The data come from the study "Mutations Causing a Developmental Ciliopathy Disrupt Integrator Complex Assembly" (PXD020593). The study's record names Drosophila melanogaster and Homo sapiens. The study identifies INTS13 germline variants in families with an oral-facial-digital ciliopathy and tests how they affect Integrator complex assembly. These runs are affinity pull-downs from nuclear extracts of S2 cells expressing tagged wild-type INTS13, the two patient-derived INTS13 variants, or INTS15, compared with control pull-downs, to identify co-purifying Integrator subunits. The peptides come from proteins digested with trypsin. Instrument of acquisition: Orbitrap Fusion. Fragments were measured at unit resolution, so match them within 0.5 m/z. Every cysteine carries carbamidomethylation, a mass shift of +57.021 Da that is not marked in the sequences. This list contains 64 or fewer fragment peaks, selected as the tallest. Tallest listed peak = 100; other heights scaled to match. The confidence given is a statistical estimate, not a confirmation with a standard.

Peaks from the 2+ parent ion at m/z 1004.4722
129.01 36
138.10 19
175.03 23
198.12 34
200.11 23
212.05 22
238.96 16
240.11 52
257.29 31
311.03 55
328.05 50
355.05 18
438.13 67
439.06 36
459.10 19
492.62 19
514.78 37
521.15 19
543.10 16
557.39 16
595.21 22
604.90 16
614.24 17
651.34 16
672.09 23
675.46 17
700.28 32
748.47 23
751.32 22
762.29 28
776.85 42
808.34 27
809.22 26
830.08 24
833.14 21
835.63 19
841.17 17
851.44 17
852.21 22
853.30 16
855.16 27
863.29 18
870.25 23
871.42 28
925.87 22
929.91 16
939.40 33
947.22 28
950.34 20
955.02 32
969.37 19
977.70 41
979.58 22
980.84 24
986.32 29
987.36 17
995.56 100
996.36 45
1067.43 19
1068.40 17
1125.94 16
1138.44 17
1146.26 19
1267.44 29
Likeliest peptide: QQAQPSTEAAGGSFSGSVGNK (confidence 90%)
Modified residues: none
Molecular formula: C82H130N26O33
Precursor error: +0.2 ppm
Intensity explained: 32%
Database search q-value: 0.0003
Neutral mass: 2006.930 Da
Residues whose order the peaks leave open: Q1-A3, P5-T7, G12-K21
Peak annotations:
  129.01 y1-H2O
  238.96 b2-H2O
  311.03 b3-NH3
  328.05 b3
  438.13 b4-H2O
  776.85 y17^2+
  852.21 b8-H2O
  870.25 b8
  939.40 y10
  995.56 parent-H2O^2+
  996.36 y11
  1067.43 y12
  1138.44 y13
  1267.44 y14